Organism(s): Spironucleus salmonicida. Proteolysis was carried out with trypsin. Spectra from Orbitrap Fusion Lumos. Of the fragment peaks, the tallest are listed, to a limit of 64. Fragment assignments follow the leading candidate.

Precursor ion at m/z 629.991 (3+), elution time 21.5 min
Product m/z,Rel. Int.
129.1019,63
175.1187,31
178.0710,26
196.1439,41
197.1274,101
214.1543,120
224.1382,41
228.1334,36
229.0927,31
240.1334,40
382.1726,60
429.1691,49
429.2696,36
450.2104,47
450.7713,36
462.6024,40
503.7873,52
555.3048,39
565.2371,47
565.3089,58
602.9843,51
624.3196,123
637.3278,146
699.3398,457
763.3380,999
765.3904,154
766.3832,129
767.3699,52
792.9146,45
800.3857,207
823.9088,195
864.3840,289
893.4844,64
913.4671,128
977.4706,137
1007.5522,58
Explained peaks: [(175.12, "y1"), (450.21, "y3"), (565.24, "y4"), (763.34, "y6"), (382.17, "y6 2+"), (864.38, "y7"), (977.47, "y8"), (767.37, "y13 2+"), (823.91, "y14 2+"), (699.34, "y6-CH4SO"), (800.39, "y7-CH4SO"), (913.47, "y8-CH4SO"), (224.14, "b2-H2O"), (565.31, "b5-H2O"), (637.33, "b6-NH3"), (765.39, "b7-H2O"), (893.48, "b8-H2O"), (1007.55, "b9-NH3"), (503.79, "b9-H2O 2+"), (214.15, "a2"), (624.32, "prec-NH3 3+"), (228.13, "internal LN"), (229.09, "internal NN"), (429.17, "internal NNAE")]
Top hit: QLLNNAEKITPTDM(ox)QR
Estimated probability: 0.99
Modified residues: oxidation on M14 | Intensity explained: 85% | Protein: Nucleolar GTPase (SS50377_11016, V6M5Z4) | Position in protein: 64-79 | Organism: Spironucleus salmonicida